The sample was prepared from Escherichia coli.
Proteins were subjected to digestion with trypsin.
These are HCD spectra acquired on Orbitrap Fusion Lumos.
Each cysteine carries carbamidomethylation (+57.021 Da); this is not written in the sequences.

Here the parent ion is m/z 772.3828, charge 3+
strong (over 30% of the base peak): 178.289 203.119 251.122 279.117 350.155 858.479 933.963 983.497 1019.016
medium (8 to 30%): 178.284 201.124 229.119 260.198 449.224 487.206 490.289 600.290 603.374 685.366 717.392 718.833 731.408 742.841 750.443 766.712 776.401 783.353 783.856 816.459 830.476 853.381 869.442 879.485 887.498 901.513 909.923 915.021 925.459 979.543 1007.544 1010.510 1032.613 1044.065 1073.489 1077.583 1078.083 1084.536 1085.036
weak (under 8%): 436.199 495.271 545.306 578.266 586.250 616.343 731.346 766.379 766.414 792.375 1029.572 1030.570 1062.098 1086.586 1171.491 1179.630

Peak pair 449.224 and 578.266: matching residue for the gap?
Here the gap is 129.042, a match for glutamate (E) with its residue mass of 129.043.

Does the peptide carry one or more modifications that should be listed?
No, none to report.

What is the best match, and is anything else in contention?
{"FMAVEWDKETAQEFITEIK": "99%"}

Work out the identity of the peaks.
VE-CO internal (201.124); VE internal (229.119); a2 (251.122); y2 (260.198); b2 (279.117); b3 (350.155); b4 (449.224); y4 (490.289); y8-H2O 2+ (495.271); b5 (578.266); y5 (603.374); b12 2+ (718.833); y6 (750.443); precursor-H2O 3+ (766.379); precursor-NH3 3+ (766.712); y13 2+ (776.401); b13 2+ (783.353); b13 2+ isotope (783.856); y14 2+ (869.442); y7 (879.485); y15 2+ (933.963); y16 2+ (983.497); y8 (1007.544); y17-NH3 2+ (1010.510); y17 2+ (1019.016); y18 2+ (1084.536); y18 2+ isotope (1085.036); y10 (1179.630)

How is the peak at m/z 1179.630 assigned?
You are looking at y10 at m/z 1179.630, which corresponds to the last 10 residues (TAQEFITEIK), charge 1+.

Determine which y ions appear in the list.
y2, y4, y5, y6, y7, y8, y10, y13, y14, y15, y16, y17 and y18.

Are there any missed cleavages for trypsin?
Yes, 1: after K8.

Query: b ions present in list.
b2, b3, b4, b5, b12 and b13.